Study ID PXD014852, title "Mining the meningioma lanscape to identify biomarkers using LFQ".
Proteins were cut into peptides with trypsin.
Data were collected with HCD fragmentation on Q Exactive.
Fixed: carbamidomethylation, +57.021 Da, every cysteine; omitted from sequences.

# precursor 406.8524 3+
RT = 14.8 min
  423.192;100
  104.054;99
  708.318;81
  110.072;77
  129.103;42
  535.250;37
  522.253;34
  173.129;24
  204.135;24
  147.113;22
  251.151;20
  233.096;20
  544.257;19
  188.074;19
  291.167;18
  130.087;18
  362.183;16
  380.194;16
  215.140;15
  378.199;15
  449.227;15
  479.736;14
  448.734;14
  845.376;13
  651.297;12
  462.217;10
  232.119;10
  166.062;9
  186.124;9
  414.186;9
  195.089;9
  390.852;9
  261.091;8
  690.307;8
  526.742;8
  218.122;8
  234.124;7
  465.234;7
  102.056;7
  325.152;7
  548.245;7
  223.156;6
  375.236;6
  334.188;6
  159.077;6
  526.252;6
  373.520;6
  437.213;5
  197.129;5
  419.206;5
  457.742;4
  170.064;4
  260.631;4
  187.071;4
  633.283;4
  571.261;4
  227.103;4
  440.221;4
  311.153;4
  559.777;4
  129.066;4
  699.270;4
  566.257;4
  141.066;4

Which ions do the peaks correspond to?
y1+ +K 147.113
y2+ +G 204.135
y3+ +S 291.167
y4+ +S 378.199
y5+ +S 465.234
y6+ +G 522.253
y7+ +E 651.297
y8+ +G 708.318
y9+ +H 845.376
y9++ 423.192
y10++ +L 479.736
y11++ +E 544.257
b2+ +ME 261.091
y1-H2O+ 129.103
y1-NH3+ 130.087
y2-H2O+ 186.124
y7-H2O+ 633.283
y8-H2O+ 690.307
y9-H2O++ 414.186
y11-H2O++ 535.250
a2+ 233.096
internal GE-CO 159.077
internal GE 187.071
internal HG 195.089
internal LH-CO 223.156
internal LH 251.151
internal ELH-H2O 362.183
internal ELH 380.194
internal ELHG 437.213
Imm-E 102.056
Imm-M 104.054
Imm-H 110.072

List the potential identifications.
MELHGEGSSSGK
Confidence in the match: confident

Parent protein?
Small ribosomal subunit protein eS1 (RPS3A, P61247), residues 229 to 240.